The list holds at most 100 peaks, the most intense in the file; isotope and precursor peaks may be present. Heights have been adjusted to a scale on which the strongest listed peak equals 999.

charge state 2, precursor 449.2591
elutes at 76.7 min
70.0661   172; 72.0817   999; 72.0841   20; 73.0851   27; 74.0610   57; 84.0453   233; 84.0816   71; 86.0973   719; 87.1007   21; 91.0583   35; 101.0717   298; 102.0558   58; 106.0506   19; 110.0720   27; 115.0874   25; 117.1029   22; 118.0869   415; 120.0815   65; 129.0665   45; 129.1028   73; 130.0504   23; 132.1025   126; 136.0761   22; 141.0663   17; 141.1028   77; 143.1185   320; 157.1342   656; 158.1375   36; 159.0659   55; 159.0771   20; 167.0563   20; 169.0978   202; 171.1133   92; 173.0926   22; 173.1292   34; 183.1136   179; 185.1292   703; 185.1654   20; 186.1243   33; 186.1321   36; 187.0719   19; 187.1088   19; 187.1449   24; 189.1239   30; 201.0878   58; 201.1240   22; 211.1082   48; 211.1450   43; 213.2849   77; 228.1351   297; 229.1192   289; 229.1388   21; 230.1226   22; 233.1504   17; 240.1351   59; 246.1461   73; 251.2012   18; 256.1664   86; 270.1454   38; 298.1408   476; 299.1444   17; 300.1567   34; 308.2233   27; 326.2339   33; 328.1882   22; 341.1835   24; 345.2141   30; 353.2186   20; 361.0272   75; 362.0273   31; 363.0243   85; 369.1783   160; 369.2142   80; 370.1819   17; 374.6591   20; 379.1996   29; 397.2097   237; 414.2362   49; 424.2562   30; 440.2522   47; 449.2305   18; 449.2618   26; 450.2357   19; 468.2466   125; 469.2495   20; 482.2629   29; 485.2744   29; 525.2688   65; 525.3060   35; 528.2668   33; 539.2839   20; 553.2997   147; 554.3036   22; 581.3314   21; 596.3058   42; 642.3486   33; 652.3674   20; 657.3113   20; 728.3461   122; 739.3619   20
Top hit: ALAPAEVQV
Assignment confidence: firm
Modified residues: none
Chemical formula: C40H68N10O13
Calculated monoisotopic mass: 896.4967 Da
Precursor mass error: +7.7 ppm
Cleavages seen: 7 of 8
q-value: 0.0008
Species: Homo sapiens
Measured neutral mass: 896.504 Da
Peak assignments:
118.0869  y1
246.1461  y2
345.2141  y3
642.3486  y6
185.1292  b2
256.1664  b3
353.2186  b4
424.2562  b5
553.2997  b6
652.3674  b7
228.1351  y2-H2O
229.1192  y2-NH3
328.1882  y3-NH3
528.2668  y5-NH3
157.1342  a2
525.3060  a6
440.2522  precursor-H2O^2
141.1028  int(AP-CO)
169.0978  int(AP)
173.0926  int(AE-CO)
201.0878  int(AE)
240.1351  int(APA)
298.1408  int(PAE)
300.1567  int(AEV)
369.1783  int(APAE)
397.2097  int(PAEV)
525.2688  int(PAEVQ)
70.0661  immonium P
72.0817  immonium V
84.0453  immonium E-H2O
86.0973  immonium L/I
101.0717  immonium Q
102.0558  immonium E
73.0851  immonium V+i
87.1007  immonium L/I+i
158.1375  a2+i
186.1321  b2+i
229.1388  y2-H2O+i
230.1226  y2-NH3+i
299.1444  int(PAE)+i
370.1819  int(APAE)+i
554.3036  b6+i

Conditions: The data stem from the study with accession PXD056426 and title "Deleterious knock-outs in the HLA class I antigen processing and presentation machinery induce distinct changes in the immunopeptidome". The sample material stems from Homo sapiens. Recorded for this sample: strain: HAP1; material: cultured cells; extract: HLA class I immunopeptides (W6/32 immunoprecipitation). The peptides were not produced by a protease digestion step. The peptide ions were fragmented by HCD; the mass spectrometer was Q Exactive HF.